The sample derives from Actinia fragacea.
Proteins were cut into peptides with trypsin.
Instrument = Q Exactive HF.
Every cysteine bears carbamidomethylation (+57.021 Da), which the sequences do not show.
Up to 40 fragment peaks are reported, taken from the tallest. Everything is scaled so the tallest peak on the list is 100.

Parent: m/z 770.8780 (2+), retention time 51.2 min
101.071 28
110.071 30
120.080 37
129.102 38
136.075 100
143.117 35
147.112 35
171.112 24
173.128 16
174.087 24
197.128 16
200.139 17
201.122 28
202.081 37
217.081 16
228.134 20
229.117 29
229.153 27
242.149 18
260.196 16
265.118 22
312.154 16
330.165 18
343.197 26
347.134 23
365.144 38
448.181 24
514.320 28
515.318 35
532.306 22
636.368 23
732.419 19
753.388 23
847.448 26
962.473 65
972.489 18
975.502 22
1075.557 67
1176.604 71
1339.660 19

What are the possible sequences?
NSYTLDDSLSNALK
Confidence: very high, 99%

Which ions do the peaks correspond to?
129.10,y1-H2O
136.08,immonium Y
147.11,y1
173.13,internal SL-CO
174.09,a2
201.12,internal SL
202.08,b2
229.12,internal LD
260.20,y2
265.12,internal YT
312.15,internal TLD-H2O
330.17,internal TLD
347.13,b3-H2O
365.14,b3
448.18,b4-H2O
532.31,y5
732.42,y7
847.45,y8
962.47,y9
1075.56,y10
1176.60,y11
1339.66,y12

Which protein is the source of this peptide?
Uncharacterized protein LOC116307656 (LOC116307656, A0A6P8J2K8, Actinia tenebrosa), residues 277 to 290.

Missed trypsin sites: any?
No, none.

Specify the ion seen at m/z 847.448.
The annotation at m/z 847.448 is y8, which stands for the last 8 residues (DSLSNALK), charge 1+.

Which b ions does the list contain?
b2 and b3.